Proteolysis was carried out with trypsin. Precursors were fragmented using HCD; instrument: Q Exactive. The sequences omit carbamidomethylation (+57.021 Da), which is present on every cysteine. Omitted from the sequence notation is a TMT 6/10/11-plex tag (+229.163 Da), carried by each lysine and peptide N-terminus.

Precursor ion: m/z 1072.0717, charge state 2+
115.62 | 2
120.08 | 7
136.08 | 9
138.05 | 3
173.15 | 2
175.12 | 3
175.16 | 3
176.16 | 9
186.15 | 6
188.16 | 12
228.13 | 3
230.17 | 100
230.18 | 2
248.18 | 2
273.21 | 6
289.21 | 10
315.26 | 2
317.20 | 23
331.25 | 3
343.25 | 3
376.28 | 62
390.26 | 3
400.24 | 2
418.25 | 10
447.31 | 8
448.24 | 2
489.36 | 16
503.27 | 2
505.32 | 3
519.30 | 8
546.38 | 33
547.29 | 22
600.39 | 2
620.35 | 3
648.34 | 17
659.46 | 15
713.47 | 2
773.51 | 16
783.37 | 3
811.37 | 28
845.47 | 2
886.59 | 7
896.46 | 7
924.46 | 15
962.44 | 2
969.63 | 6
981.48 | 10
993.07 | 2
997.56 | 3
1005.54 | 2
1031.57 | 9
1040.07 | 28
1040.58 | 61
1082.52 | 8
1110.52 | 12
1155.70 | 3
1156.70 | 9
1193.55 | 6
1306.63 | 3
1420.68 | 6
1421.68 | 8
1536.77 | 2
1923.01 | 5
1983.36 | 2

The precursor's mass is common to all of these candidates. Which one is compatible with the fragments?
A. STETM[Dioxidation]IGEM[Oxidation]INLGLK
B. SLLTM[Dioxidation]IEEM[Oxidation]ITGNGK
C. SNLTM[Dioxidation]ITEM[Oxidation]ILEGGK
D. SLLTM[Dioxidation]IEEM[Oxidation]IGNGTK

Pick A, STETM[Dioxidation]IGEM[Oxidation]INLGLK. A count of matched b and y ions gives 14 for A, 2 for B, 2 for C and 2 for D.

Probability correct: 90%
Explained peaks:
int. IN 228.13
tag ion 230.17
a1 289.21
b1 317.20
y1 376.28
a2 390.26
b2-H2O 400.24
b2 418.25
y2 489.36
a3 519.30
y3 546.38
b3 547.29
a4 620.35
b4 648.34
y4 659.46
y5 773.51
a5 783.37
b5 811.37
y6 886.59
a6 896.46
b6 924.46
y7-CH4SO 969.63
b7 981.48
precursor-CH4SO++ 1040.07
precursor-CH4SO++ 13C 1040.58
a8 1082.52
b8 1110.52
y9-CH4SO 1155.70
b9-CH4SO 1193.55
b10-CH4SO 1306.63
b11-CH4SO 1420.68
b11-CH4SO 13C 1421.68